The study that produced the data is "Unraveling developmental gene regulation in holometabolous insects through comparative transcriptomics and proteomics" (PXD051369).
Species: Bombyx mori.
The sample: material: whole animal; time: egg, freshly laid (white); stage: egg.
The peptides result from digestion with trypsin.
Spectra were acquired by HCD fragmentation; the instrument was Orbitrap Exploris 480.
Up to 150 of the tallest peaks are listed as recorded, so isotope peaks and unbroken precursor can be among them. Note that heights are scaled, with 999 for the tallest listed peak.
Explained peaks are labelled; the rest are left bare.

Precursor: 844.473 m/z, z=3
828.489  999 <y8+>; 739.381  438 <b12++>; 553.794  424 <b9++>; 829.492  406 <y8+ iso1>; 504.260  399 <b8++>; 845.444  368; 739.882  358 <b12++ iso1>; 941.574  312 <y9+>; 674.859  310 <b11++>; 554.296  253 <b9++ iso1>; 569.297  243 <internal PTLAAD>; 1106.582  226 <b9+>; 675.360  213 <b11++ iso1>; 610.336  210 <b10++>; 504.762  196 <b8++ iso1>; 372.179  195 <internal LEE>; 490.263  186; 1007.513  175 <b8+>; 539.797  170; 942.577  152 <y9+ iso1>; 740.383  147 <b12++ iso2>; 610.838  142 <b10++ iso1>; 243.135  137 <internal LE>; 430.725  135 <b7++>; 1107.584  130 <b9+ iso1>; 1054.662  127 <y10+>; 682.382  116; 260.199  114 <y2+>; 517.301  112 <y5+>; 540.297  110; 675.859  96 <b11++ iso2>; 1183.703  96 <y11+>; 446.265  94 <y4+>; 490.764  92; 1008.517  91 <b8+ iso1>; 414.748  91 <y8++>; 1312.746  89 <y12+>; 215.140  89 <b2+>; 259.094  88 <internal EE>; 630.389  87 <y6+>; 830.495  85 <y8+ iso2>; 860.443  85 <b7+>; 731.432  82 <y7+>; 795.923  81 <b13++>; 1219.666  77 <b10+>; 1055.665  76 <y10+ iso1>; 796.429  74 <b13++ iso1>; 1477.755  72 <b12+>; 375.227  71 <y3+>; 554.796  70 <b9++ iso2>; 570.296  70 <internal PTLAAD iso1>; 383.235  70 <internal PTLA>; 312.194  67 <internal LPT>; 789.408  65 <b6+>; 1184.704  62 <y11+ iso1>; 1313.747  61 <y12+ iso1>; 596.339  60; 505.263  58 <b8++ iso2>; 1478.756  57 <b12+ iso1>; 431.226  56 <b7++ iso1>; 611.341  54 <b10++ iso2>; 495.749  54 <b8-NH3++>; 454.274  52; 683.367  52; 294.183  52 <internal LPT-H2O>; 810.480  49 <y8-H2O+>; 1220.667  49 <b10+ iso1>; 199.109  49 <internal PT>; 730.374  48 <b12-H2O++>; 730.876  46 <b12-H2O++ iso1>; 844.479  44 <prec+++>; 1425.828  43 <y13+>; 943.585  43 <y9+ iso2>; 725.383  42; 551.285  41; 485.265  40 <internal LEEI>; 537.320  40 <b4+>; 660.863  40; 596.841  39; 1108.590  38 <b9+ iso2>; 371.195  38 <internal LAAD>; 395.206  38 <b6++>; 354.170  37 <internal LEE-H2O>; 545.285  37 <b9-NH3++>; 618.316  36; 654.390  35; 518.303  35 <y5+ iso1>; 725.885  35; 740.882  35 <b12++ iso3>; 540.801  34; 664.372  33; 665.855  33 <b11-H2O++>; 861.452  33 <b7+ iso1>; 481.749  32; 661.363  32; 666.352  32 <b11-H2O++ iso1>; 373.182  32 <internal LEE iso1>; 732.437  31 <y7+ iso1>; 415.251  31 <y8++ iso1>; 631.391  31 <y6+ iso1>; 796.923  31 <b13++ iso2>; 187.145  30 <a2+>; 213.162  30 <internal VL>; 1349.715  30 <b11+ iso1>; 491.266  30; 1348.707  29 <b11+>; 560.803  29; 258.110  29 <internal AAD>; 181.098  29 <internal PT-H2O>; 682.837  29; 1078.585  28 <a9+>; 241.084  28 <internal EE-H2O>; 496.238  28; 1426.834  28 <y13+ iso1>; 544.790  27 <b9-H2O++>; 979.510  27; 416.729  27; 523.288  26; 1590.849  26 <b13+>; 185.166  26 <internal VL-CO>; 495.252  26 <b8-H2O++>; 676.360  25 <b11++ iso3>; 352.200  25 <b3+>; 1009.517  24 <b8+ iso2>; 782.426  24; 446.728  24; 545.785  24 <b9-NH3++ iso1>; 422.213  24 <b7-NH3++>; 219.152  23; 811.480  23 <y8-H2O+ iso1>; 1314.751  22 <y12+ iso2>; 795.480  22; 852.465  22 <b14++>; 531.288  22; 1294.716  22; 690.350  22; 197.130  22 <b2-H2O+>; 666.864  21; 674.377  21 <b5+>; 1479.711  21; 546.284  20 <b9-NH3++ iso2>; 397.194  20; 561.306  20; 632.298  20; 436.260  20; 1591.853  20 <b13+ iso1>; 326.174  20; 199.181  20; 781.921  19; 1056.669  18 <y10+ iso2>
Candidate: LTHK[+57.0215]HDAFVLEEILPTLAADLK
Confidence: 75%
Lower-ranked matches: LTHKH[+57.0215]DAFVLEEILPTLAADLK (5%); LTH[+57.0215]KHDAFVLEEILPTLAADLK (5%)
The fragments leave the site open.